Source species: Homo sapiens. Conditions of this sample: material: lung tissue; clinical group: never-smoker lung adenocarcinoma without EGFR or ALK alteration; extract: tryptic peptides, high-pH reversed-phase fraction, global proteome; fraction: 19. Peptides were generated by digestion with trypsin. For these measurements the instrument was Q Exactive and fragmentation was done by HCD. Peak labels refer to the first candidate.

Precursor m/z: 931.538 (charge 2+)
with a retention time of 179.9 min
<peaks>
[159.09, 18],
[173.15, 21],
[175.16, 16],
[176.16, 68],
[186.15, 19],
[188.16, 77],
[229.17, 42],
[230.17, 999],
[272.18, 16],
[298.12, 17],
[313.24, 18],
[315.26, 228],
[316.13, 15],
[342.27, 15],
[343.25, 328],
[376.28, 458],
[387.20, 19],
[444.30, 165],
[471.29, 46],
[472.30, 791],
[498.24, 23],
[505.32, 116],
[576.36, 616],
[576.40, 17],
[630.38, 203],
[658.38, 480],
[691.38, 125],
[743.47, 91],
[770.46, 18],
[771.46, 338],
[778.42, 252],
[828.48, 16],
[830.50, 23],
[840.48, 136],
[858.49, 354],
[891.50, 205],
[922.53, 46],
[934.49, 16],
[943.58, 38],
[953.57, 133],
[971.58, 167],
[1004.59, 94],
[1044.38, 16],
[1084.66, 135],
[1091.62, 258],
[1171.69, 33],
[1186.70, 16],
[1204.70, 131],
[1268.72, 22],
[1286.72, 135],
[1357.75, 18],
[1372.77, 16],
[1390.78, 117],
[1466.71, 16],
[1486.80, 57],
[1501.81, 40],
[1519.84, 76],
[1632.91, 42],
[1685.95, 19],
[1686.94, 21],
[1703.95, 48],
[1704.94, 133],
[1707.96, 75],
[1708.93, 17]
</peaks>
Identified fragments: y1 +K[TMT6plex] = 376.28, y2 +E = 505.32, y3 +A = 576.36, y4 +D = 691.38, y5 +S = 778.42, y6 +L = 891.50, y7 +L = 1004.59, y8 +S = 1091.62, y9 +L = 1204.70, y10 +W = 1390.78, y11 +E = 1519.84, b1 +[TMT6plex]-L = 343.25, b2 +E = 472.30, b3 +W = 658.38, b4 +L = 771.46, b5 +S = 858.49, b6 +L = 971.58, b7 +L = 1084.66, b8 +S = 1171.69, b9 +D = 1286.72, b10 +A = 1357.75, b11 +E = 1486.80, y9-H2O = 1186.70, y10-H2O = 1372.77, y11-H2O = 1501.81, b5-H2O = 840.48, b6-H2O = 953.57, b9-H2O = 1268.72, a1 = 315.26, a2 = 444.30, a3 = 630.38, a4 = 743.47, a5 = 830.50, a6 = 943.58, precursor-H2O++ = 922.53, internal-EW-H2O = 298.12, internal-EW = 316.13, internal-WLS = 387.20, imm. W = 159.09, cleaved tag = 230.17
Matches:
1. [TMT6plex]-LEWLSLLSDAEK[TMT6plex] (prob. 0.99)
Modified residues: a TMT 6/10/11-plex tag on the N-terminus and a TMT 6/10/11-plex tag on K12
Calculated monoisotopic mass: 1861.0603 Da
Share of listed intensity explained: 90%
Backbone bonds with an ion: 11 of 11
Organism: Homo sapiens
Order taken from the database: none